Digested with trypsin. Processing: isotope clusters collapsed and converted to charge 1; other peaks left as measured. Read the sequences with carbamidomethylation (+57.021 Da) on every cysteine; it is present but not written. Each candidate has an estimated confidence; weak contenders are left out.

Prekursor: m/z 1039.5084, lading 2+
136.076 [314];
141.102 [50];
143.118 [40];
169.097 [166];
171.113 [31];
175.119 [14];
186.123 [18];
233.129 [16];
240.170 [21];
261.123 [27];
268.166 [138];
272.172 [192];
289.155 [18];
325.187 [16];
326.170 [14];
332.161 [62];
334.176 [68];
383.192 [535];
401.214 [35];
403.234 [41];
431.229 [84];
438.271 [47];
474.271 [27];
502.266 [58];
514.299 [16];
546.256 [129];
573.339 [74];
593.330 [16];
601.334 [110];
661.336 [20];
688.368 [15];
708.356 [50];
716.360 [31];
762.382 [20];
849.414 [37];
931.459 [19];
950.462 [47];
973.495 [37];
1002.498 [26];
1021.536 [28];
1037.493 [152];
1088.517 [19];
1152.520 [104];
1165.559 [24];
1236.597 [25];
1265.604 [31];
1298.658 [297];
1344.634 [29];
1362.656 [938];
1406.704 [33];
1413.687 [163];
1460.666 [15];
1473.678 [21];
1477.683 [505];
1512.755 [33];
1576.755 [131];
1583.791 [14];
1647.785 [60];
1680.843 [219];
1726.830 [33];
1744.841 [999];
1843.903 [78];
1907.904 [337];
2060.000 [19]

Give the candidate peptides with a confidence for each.
GIYPAVDPLDSTSTM[+15.9949]LQ[+0.9840]PR
ID confidence: 99%

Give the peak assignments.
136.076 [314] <imm. Y>;
141.102 [50] <internal PA-CO>;
143.118 [40] <a2>;
169.097 [166] <internal PA>;
171.113 [31] <b2>;
175.119 [14] <y1>;
186.123 [18] <unassigned>;
233.129 [16] <internal YP-CO>;
240.170 [21] <unassigned>;
261.123 [27] <internal YP>;
268.166 [138] <internal PAV>;
272.172 [192] <y2>;
289.155 [18] <unassigned>;
325.187 [16] <unassigned>;
326.170 [14] <internal DPL>;
332.161 [62] <internal YPA>;
334.176 [68] <b3>;
383.192 [535] <internal PAVD>;
401.214 [35] <y3>;
403.234 [41] <a4>;
431.229 [84] <b4>;
438.271 [47] <unassigned>;
474.271 [27] <a5>;
502.266 [58] <b5>;
514.299 [16] <y4>;
546.256 [129] <unassigned>;
573.339 [74] <a6>;
593.330 [16] <internal PAVDPL>;
601.334 [110] <b6>;
661.336 [20] <y5>;
688.368 [15] <a7>;
708.356 [50] <unassigned>;
716.360 [31] <b7>;
762.382 [20] <y6>;
849.414 [37] <y7>;
931.459 [19] <unassigned>;
950.462 [47] <y8>;
973.495 [37] <y9-CH4SO>;
1002.498 [26] <unassigned>;
1021.536 [28] <unassigned>;
1037.493 [152] <y9>;
1088.517 [19] <y10-CH4SO>;
1152.520 [104] <y10>;
1165.559 [24] <unassigned>;
1236.597 [25] <unassigned>;
1265.604 [31] <y11>;
1298.658 [297] <y12-CH4SO>;
1344.634 [29] <y12-H2O>;
1362.656 [938] <y12>;
1406.704 [33] <unassigned>;
1413.687 [163] <y13-CH4SO>;
1460.666 [15] <y13-NH3>;
1473.678 [21] <unassigned>;
1477.683 [505] <y13>;
1512.755 [33] <y14-CH4SO>;
1576.755 [131] <y14>;
1583.791 [14] <y15-CH4SO>;
1647.785 [60] <y15>;
1680.843 [219] <y16-CH4SO>;
1726.830 [33] <y16-H2O>;
1744.841 [999] <y16>;
1843.903 [78] <y17-CH4SO>;
1907.904 [337] <y17>;
2060.000 [19] <unassigned>

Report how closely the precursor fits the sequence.
Against the calculated m/z of 1039.5092, the error is -0.7 ppm.

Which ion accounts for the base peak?
Peak m/z 1744.841 -> y16: the last 16 residues (PAVDPLDSTSTMLQPR), charge 1+.

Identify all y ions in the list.
y1, y2, y3, y4, y5, y6, y7, y8, y9, y10, y11, y12, y13, y14, y15, y16 and y17.

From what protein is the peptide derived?
ATP synthase subunit beta, chloroplastic (atpB, Q3C1J5, Nicotiana sylvestris), residues 360 to 378; number of other genes with the same peptide: 1.